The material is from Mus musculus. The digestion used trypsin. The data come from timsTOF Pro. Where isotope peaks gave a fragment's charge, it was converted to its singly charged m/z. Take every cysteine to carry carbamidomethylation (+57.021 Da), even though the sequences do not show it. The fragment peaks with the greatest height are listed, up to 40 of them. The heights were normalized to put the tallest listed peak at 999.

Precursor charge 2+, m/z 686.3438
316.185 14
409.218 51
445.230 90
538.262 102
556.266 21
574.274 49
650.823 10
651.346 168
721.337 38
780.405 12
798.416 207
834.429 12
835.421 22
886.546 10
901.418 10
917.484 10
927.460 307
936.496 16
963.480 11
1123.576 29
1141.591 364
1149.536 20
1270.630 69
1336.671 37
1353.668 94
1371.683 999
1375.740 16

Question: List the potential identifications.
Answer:
* TEK(hib)EFLEYAR (highly likely)

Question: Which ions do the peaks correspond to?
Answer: 409.218 y3; 445.230 b3; 538.262 y4; 556.266 b4-H2O; 574.274 b4; 651.346 y5; 721.337 b5; 780.405 y6-H2O; 798.416 y6; 834.429 b6; 927.460 y7; 963.480 b7; 1123.576 y8-H2O; 1141.591 y8; 1270.630 y9; 1371.683 precursor

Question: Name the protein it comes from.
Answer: Large ribosomal subunit protein mL45 (Mrpl45, Q9D0Q7), residues 52 to 61.

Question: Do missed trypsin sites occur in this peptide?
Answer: No.

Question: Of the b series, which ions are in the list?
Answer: b3, b4, b5, b6 and b7.